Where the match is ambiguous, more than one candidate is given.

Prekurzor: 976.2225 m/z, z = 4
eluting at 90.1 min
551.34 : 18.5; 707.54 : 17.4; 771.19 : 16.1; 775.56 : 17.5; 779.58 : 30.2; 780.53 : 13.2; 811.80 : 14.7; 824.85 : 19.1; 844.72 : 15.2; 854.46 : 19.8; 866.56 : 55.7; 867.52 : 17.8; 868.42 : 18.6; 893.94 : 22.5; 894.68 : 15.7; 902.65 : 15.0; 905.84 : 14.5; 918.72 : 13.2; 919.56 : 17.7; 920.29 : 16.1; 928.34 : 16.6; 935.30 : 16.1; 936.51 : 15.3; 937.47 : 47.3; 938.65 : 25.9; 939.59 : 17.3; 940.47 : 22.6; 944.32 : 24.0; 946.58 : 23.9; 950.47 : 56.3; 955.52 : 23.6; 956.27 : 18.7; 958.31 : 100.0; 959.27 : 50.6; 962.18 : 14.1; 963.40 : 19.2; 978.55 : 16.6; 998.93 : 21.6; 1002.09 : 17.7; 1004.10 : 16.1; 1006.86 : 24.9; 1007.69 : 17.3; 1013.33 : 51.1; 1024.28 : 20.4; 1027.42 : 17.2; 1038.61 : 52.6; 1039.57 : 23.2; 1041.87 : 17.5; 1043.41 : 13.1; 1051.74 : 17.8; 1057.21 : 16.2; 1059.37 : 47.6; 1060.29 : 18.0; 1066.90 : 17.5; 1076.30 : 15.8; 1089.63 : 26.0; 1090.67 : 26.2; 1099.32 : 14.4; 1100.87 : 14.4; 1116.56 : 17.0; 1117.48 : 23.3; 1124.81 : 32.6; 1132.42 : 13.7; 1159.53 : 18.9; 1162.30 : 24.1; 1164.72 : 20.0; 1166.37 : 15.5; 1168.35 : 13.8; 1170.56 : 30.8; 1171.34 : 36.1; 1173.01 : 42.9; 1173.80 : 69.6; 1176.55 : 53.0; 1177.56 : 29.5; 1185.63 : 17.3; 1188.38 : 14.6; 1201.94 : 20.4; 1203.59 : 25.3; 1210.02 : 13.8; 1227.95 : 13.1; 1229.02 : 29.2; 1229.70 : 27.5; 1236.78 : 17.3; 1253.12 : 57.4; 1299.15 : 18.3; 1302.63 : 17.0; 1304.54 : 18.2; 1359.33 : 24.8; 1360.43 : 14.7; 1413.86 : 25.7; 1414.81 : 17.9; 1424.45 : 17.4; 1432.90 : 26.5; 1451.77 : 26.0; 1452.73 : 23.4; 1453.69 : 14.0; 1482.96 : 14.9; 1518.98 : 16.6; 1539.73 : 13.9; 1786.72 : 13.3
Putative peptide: LYVNINEDEHGEPFELFANIGNSGGFTASFTEALAK (90%)
Modified residues: none
Intensity explained: 29%
Bond coverage: 13 of 35
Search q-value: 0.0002
Measured neutral mass: 3900.861 Da
Ions assigned:
b12++	707.54
y7	779.58
y7 iso1	780.53
y8	866.56
y8 iso1	867.52
y9-H2O or y19-H2O++	919.56
y9	937.47
y9 iso1	938.65
b16++	950.47
y20++	1002.09
b17++	1024.28
y10	1038.61
y10 iso1	1039.57
b9	1090.67
b19++	1116.56
b20++	1173.01
y33+++	1176.55
y11	1185.63
b21++	1201.94
b25++	1359.33
b12	1413.86
b12 iso1	1414.81
b26++	1432.90
b28++	1518.98
b33++ or b15	1786.72

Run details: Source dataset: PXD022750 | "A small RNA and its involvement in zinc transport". Sample organism: Haloferax volcanii. Experimental condition: strain: H66; genotype: wild type; material: cells; extract: cytosolic fraction; medium: Hv-Ca medium with uracil; time: exponential phase (OD650 0.6-0.74). Digestion protease: trypsin. The mass spectrometer used was LTQ Orbitrap Velos, with CID as the fragmentation method. Fragment masses are of low resolution, good to about 0.5 m/z.